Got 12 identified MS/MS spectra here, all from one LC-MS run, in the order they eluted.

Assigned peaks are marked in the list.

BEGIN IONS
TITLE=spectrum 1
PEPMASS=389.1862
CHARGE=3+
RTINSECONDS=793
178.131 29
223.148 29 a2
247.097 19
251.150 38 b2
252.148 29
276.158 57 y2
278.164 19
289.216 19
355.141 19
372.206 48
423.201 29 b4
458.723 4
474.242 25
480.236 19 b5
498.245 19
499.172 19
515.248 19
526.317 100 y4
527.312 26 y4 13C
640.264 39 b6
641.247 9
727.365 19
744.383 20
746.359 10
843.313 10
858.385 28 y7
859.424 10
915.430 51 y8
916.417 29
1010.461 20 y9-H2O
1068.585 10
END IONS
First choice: HIGDGC[Carbamidomethyl]HLTR - very high, 99%
Matched intensity: 53% | Observed mass: 1164.537 Da

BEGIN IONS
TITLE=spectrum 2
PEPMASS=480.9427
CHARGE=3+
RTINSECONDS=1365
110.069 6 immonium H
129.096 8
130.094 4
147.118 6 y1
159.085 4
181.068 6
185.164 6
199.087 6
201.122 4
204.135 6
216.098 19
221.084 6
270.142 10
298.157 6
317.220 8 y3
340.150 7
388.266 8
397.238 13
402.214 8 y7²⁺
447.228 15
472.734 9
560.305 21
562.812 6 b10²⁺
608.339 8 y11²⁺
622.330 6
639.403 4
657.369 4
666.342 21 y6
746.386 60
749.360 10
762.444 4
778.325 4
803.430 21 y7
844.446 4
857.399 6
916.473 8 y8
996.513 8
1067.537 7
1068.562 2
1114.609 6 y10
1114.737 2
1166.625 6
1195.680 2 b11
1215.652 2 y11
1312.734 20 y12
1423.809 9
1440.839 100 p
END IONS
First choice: KPTVVLHGYEAVK - very high, 99%
Matched intensity: 43% | Observed mass: 1439.806 Da

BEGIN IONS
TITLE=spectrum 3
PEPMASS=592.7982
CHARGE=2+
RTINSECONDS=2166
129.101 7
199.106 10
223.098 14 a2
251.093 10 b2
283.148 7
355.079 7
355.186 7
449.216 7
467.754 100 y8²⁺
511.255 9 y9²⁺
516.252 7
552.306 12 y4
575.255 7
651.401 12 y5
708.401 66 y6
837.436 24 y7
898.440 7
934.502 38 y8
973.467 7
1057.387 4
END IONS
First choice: YSPEGVLYTR - very high, 99%
Matched intensity: 79% | Observed mass: 1183.582 Da

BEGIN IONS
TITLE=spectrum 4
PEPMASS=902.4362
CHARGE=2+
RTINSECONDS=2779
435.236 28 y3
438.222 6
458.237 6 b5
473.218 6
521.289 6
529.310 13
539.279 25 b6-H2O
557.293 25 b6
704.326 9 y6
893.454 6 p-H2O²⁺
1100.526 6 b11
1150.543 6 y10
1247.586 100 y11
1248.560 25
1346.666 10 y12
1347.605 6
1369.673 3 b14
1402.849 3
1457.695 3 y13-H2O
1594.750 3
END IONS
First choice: GLGTEVPGNFQGPDPYR - high, 90%
Matched intensity: 77% | Observed mass: 1802.858 Da

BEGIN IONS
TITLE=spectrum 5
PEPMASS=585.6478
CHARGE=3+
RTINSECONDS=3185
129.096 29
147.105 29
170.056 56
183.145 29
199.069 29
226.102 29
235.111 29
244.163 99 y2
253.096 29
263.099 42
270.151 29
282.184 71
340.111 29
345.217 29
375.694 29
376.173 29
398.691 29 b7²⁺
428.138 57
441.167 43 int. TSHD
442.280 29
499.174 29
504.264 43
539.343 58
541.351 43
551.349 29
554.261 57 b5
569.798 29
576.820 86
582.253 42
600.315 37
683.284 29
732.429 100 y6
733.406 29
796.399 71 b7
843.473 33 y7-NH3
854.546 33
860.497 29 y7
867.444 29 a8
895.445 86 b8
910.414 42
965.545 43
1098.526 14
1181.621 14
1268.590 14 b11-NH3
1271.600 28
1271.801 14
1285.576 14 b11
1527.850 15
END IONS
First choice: ITSHDIEVQDFLIPK - high, 90%
Matched intensity: 32% | Observed mass: 1753.922 Da

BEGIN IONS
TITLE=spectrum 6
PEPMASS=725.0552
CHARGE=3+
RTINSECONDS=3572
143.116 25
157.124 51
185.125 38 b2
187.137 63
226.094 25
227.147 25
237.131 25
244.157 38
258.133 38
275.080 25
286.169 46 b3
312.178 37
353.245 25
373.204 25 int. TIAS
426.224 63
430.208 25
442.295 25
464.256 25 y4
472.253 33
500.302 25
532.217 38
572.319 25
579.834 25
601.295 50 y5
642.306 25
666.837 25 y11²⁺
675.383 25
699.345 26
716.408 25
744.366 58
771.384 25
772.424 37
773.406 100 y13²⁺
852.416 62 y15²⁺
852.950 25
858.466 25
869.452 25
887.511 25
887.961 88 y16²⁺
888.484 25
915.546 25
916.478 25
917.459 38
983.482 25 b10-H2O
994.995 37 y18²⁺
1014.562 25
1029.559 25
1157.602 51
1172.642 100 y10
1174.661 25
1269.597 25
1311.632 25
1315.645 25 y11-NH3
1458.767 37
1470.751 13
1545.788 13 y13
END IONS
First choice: AITIASAVNC[Carbamidomethyl]PLYVVHVMSK - high, 90%
Matched intensity: 34% | Observed mass: 2172.144 Da

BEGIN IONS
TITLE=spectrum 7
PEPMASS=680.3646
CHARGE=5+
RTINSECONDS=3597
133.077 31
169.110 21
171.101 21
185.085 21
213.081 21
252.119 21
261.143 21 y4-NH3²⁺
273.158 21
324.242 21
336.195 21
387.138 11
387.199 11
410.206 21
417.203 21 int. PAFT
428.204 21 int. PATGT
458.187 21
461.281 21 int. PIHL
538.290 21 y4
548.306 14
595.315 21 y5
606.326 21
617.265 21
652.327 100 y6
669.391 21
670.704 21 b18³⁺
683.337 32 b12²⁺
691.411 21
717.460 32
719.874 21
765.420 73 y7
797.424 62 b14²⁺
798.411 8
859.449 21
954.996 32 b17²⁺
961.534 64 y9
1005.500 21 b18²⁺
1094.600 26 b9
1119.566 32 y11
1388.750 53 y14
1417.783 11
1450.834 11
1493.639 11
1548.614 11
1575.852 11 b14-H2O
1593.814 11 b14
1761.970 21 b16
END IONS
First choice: KRPIHLSFDVDGLDPAFTPATGTPVLGGLSYR - high, 90%
Matched intensity: 58% | Observed mass: 3396.787 Da

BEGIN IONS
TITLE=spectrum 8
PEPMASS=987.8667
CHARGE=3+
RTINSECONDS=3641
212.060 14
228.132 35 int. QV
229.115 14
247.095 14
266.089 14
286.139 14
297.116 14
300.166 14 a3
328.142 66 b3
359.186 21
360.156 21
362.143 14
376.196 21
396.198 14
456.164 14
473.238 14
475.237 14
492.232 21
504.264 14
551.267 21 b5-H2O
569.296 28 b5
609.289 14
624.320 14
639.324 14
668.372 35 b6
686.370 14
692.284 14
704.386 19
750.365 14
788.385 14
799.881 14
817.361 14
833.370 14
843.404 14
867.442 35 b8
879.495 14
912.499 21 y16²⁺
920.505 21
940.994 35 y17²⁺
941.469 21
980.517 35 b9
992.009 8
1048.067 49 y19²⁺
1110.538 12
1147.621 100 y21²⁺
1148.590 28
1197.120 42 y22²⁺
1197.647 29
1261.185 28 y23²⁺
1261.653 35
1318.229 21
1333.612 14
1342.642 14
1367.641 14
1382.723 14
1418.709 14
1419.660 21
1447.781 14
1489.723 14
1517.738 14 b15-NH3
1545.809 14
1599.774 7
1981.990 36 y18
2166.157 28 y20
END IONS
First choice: TPEIQVQALTGPNQGITEILMNRPNAR - high, 90%
Matched intensity: 45% | Observed mass: 2960.578 Da

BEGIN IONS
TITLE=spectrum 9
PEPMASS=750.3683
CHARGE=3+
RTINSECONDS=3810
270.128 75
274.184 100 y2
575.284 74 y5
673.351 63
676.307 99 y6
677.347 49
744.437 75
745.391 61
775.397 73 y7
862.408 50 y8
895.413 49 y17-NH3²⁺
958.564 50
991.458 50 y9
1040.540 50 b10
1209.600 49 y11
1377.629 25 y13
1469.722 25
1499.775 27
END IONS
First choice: DDVITVKTPAFAESVTEGDVR - high, 85%; NDVITVQTPAFAESVTEGDVR as its M+1 isotope - very low, 5%
Matched intensity: 59% | Observed mass: 2248.083 Da

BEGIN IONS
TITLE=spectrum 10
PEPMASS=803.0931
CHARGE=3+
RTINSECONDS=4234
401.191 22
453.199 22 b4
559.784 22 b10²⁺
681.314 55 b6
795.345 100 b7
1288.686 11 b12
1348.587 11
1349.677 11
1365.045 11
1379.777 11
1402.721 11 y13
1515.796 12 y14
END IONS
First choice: HLDSDLNPLLAVGNC[Carbamidomethyl]TLNLLSK - high, 90%
Matched intensity: 78% | Observed mass: 2406.257 Da

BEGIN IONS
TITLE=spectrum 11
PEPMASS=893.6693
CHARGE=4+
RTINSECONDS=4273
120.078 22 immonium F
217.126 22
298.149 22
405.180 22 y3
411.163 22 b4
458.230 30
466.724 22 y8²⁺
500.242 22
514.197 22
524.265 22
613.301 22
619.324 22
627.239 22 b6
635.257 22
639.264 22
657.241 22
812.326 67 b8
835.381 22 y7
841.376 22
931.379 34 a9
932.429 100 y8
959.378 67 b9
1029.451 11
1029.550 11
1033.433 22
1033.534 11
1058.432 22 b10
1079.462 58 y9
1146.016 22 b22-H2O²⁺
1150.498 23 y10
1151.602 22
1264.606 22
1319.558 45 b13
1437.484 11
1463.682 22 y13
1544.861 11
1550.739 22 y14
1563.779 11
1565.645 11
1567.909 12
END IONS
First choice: ADHSSENAFVFGGPFLTDESSLLAFPEATEEEK - high, 90%
Matched intensity: 59% | Observed mass: 3570.648 Da

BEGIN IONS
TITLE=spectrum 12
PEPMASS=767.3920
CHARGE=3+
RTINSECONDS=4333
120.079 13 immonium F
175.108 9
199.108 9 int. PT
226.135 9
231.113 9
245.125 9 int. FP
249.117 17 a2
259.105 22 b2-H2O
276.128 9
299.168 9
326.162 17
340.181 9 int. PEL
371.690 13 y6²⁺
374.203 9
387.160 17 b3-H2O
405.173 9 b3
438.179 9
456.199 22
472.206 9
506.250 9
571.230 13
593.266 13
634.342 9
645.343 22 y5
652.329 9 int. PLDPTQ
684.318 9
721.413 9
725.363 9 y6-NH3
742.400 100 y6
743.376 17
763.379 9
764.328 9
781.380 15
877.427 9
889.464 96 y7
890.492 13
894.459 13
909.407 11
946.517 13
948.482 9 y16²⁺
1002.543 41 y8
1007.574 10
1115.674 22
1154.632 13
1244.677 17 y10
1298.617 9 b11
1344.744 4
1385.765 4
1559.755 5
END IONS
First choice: EFQPLDPTQELIFPPELMR - high, 90%
Matched intensity: 56% | Observed mass: 2299.154 Da

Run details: Digestion enzyme: trypsin.